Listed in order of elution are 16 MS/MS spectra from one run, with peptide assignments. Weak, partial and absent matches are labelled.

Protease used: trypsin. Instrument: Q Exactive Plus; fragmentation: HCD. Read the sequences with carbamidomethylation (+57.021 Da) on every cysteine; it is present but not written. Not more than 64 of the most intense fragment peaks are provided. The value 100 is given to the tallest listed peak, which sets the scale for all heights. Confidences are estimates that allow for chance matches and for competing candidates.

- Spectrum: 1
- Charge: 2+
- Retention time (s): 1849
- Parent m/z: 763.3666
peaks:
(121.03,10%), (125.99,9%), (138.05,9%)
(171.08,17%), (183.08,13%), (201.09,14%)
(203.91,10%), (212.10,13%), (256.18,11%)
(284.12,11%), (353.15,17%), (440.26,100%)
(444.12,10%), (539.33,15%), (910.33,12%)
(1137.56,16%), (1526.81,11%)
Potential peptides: {"EATSPNGTNDVPSTK(+8)": "highly likely, 90%"}
Formula: C55[13C]6H100N16[15N]2O27
Bonds covered: 5 of 14
Matched peaks:
183.08  b2-H2O
201.09  b2
212.10  internal-PN
256.18  y2
284.12  b3-H2O
440.26  y4
539.33  y5
1137.56  y11

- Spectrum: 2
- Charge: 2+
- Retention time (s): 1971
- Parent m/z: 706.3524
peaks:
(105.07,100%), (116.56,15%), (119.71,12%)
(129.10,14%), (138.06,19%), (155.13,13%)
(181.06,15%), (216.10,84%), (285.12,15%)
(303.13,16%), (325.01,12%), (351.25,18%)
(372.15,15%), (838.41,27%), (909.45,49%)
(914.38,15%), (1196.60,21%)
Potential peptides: {"SQSSIADNNGSPVK(+8)": "highly likely, 90%"}
Formula: C50[13C]6H94N16[15N]2O24
Bonds covered: 6 of 13
Matched peaks:
155.13  y1
216.10  b2
285.12  b3-H2O
303.13  b3
351.25  y3
372.15  b4-H2O
838.41  y8
909.45  y9
1196.60  y12

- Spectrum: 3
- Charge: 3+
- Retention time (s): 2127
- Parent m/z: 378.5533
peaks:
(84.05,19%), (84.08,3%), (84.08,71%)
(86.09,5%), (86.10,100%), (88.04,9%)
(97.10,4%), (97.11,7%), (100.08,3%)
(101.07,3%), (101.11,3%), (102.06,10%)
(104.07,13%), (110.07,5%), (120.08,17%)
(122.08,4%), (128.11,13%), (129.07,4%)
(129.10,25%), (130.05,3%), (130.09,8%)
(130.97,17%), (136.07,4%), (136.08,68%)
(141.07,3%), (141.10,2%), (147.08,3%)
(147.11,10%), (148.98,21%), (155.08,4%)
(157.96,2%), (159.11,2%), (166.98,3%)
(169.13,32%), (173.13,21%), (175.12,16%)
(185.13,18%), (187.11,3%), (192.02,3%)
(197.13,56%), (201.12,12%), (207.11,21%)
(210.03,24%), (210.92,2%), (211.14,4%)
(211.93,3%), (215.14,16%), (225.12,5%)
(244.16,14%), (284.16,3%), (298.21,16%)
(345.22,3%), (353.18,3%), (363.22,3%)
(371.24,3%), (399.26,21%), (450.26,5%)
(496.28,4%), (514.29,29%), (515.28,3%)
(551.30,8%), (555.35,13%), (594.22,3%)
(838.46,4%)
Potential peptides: {"VPVSSITSHAK(+8)": "less likely, 35%", "other": "more likely than not, 65%"}
Matched peaks:
86.10  Imm-L/I
110.07  Imm-H
169.13  a2
197.13  b2
284.16  internal-PVS
363.22  y3
450.26  y4
551.30  y5
838.46  y8

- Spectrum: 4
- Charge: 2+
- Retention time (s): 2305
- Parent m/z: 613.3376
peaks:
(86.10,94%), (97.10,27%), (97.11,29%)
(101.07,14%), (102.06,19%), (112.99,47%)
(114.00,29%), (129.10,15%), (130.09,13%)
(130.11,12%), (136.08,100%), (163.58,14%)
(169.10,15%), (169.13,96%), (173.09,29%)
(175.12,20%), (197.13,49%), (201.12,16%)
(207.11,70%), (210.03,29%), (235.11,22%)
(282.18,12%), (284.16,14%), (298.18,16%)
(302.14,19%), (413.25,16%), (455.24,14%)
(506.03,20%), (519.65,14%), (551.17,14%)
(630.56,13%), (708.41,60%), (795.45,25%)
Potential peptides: {"YAPVSPTVQQK(+8)": "about even, 60%", "other": "about even, 40%"}
Matched peaks:
101.07  Imm-Q
136.08  Imm-Y
207.11  a2
235.11  b2
284.16  internal-PVS
298.18  internal-PTV
708.41  y6
795.45  y7

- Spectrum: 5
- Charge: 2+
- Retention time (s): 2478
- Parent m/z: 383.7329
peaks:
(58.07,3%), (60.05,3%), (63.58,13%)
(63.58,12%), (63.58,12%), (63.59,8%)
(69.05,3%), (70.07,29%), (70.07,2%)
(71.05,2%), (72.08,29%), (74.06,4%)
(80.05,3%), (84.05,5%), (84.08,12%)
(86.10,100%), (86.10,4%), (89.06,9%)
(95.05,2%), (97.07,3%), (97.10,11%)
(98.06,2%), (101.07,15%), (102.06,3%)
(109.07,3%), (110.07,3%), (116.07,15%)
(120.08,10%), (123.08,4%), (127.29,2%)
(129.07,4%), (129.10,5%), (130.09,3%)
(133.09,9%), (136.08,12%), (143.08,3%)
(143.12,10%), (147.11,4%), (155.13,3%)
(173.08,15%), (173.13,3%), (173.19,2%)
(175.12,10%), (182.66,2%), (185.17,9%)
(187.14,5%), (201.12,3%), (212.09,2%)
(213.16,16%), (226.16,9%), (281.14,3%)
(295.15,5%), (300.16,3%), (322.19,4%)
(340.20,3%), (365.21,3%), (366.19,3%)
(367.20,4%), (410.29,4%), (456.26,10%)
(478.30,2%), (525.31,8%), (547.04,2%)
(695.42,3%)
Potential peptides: {"AGIDALAK(+8)": "more likely than not, 80%", "other": "less likely, 20%"}
Matched peaks:
86.10  Imm-L/I
101.07  a2
129.07  b2
155.13  y1
226.16  y2
300.16  internal-IDA
410.29  y4
525.31  y5
695.42  y7

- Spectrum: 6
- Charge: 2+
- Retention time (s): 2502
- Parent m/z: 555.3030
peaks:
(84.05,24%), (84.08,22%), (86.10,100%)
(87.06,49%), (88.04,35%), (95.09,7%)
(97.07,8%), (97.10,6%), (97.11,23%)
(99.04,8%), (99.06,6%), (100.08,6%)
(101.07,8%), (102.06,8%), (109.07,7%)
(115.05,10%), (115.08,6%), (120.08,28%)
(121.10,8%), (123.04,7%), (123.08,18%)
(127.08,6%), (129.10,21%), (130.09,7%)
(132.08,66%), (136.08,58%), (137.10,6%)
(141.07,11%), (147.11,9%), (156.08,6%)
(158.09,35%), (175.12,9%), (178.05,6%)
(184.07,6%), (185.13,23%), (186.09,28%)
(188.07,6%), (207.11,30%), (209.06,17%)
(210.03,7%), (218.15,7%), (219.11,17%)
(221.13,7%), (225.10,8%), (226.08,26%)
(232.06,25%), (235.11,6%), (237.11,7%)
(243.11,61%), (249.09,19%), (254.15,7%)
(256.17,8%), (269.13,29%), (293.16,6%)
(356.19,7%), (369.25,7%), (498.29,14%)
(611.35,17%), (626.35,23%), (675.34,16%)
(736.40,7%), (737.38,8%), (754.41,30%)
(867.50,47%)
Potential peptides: {"NQLQQELAR(+10)": "almost certain, 99%"}
Formula: C39[13C]6H78N12[15N]4O16
Bonds covered: 7 of 8
Matched peaks:
84.05  Imm-E-H2O
86.10  Imm-L/I
87.06  a1
101.07  Imm-Q
102.06  Imm-E
185.13  y1
225.10  b2-H2O
226.08  b2-NH3
243.11  b2
256.17  y2
356.19  b3
369.25  y3
498.29  y4
626.35  y5
736.40  y6-H2O
737.38  y6-NH3
754.41  y6
867.50  y7

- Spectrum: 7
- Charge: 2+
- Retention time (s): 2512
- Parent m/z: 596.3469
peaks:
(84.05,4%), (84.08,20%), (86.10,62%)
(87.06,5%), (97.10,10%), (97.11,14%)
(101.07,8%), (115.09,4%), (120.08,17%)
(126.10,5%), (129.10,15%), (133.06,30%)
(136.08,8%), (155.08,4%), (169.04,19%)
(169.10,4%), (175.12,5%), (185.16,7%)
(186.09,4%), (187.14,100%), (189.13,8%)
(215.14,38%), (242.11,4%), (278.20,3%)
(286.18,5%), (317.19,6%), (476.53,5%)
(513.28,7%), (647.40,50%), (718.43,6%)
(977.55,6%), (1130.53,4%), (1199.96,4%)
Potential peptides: {"TIASTAPPANIK(+8)": "about even, 50%", "other": "about even, 50%"}
Matched peaks:
86.10  Imm-L/I
87.06  Imm-N
169.10  internal-AP
186.09  internal-AN
187.14  a2
215.14  b2
286.18  b3
647.40  y6
718.43  y7
977.55  y10

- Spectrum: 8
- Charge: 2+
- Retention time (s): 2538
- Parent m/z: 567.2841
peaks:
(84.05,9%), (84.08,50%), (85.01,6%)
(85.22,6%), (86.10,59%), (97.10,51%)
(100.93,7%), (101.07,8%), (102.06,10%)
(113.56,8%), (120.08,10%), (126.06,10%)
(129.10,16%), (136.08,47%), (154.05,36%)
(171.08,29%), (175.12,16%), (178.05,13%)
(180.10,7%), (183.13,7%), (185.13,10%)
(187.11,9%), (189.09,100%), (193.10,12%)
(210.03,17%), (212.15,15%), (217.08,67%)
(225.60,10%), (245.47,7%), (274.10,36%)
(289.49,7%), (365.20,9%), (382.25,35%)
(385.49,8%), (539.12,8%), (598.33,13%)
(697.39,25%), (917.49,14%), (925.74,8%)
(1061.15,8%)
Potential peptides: {"SEGYVTDGLGK(+8)": "almost certain, 99%"}
Formula: C42[13C]6H76N10[15N]2O19
Bonds covered: 6 of 10
Matched peaks:
84.05  Imm-E-H2O
86.10  Imm-L/I
102.06  Imm-E
136.08  Imm-Y
189.09  a2
212.15  y2
217.08  b2
274.10  b3
382.25  y4
598.33  y6
697.39  y7
917.49  y9

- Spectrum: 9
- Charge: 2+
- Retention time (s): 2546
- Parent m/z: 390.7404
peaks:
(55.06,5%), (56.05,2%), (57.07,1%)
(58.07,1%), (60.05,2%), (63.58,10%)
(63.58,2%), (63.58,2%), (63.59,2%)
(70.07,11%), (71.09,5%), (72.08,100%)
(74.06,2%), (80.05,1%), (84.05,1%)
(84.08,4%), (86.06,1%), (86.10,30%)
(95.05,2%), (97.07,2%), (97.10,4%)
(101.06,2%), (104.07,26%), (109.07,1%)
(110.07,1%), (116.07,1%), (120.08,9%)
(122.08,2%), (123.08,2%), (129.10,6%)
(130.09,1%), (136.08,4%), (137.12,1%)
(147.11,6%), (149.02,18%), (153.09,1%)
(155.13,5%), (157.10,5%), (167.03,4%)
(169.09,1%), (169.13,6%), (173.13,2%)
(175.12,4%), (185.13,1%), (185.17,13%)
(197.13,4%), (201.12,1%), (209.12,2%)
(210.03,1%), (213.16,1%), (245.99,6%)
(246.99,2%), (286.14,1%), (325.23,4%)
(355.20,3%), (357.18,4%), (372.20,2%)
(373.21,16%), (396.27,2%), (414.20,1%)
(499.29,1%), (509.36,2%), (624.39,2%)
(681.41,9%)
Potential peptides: {"VGDLAGIK(+8)": "highly likely, 90%"}
Formula: C28[13C]6H61N7[15N]2O11
Bonds covered: 6 of 7
Matched peaks:
72.08  Imm-V
86.10  Imm-L/I
129.10  a2
137.12  y1-H2O
155.13  y1
157.10  b2
185.13  internal-LA
286.14  internal-GDL
325.23  y3
357.18  internal-GDLA
396.27  y4
509.36  y5
624.39  y6
681.41  y7

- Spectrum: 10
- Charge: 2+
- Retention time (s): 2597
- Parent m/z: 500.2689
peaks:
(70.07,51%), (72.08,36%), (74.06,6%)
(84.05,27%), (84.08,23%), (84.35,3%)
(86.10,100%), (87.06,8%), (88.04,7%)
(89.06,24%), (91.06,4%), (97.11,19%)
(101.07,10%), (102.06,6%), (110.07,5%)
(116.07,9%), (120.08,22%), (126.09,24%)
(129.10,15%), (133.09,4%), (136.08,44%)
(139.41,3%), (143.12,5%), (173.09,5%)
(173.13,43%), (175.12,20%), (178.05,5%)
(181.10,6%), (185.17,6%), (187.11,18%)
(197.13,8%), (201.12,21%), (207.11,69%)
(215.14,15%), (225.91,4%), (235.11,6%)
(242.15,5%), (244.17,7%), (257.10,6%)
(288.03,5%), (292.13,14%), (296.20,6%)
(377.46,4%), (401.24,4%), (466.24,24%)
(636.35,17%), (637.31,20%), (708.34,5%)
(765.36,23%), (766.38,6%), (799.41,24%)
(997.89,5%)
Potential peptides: unassigned

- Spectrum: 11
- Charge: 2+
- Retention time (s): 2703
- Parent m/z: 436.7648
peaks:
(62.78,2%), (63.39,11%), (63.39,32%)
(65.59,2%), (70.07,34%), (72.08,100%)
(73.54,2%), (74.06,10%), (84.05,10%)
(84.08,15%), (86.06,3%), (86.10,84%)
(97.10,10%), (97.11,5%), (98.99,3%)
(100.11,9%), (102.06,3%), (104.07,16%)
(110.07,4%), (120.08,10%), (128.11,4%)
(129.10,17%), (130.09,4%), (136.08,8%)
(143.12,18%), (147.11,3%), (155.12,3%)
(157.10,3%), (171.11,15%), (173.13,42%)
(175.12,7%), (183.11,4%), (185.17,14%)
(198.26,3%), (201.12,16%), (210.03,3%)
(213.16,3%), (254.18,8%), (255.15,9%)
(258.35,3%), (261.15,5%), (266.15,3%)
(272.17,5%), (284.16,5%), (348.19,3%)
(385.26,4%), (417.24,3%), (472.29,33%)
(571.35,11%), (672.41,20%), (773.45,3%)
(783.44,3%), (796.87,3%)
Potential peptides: unidentified

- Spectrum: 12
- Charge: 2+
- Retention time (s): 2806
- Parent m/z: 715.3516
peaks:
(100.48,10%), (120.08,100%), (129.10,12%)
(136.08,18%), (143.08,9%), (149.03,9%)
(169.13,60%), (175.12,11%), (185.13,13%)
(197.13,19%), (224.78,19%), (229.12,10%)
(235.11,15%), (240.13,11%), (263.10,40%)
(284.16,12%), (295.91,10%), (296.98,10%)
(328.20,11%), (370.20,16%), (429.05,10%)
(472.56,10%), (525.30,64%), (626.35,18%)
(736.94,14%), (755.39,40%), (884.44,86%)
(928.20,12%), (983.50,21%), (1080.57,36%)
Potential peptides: {"FDSPVEETPATAR(+10)": "almost certain, 99%"}
Formula: C55[13C]6H94N12[15N]4O23
Bonds covered: 8 of 12
Matched peaks:
120.08  Imm-F
169.13  internal-PV-CO
185.13  y1
197.13  internal-PV
229.12  internal-VE
235.11  a2
263.10  b2
284.16  internal-SPV
525.30  y5
626.35  y6
755.39  y7
884.44  y8
983.50  y9
1080.57  y10

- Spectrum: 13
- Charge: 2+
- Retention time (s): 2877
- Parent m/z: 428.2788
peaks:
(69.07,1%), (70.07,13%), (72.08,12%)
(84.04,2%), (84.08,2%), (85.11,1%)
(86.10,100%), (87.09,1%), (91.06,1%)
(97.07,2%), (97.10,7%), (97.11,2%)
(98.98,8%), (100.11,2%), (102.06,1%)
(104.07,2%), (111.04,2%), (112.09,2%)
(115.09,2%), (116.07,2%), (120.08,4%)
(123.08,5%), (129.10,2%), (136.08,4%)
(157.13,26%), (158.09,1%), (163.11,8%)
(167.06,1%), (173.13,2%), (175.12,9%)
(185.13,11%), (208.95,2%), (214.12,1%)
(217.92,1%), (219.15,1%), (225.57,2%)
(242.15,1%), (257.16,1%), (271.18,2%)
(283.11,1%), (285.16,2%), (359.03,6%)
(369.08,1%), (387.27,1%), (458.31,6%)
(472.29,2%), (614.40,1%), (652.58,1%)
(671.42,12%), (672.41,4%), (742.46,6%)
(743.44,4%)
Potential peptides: unknown

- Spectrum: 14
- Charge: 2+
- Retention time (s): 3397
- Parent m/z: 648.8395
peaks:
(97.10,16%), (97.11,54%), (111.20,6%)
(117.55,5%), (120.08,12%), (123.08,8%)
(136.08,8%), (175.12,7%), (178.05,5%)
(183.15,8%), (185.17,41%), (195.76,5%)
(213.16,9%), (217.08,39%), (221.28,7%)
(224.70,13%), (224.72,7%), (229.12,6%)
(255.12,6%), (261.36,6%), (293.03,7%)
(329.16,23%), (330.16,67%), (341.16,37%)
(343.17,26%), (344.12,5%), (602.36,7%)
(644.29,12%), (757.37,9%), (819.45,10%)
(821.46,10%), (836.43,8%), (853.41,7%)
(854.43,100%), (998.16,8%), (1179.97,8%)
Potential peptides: {"TDIIPIASGEDR(+10)": "more likely than not, 80%", "other": "less likely, 20%"}
Matched peaks:
217.08  b2
330.16  b3
644.29  y6
757.37  y7
836.43  y8-H2O
854.43  y8

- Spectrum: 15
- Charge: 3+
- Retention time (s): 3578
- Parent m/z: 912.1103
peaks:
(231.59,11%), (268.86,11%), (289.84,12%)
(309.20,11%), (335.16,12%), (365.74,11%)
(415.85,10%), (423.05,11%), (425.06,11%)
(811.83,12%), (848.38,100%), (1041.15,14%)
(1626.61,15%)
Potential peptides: unassigned

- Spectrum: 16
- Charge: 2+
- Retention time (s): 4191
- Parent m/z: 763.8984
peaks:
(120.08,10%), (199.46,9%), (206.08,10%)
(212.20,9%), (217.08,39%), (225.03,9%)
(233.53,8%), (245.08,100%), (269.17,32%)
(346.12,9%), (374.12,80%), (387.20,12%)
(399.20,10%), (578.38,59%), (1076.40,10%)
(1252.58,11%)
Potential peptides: {"DEEVFTLDPIVNK(+8)": "more likely than not, 75%", "other": "less likely, 25%"}
Matched peaks:
120.08  Imm-F
217.08  a2
245.08  b2
269.17  y2
346.12  a3
374.12  b3
578.38  y5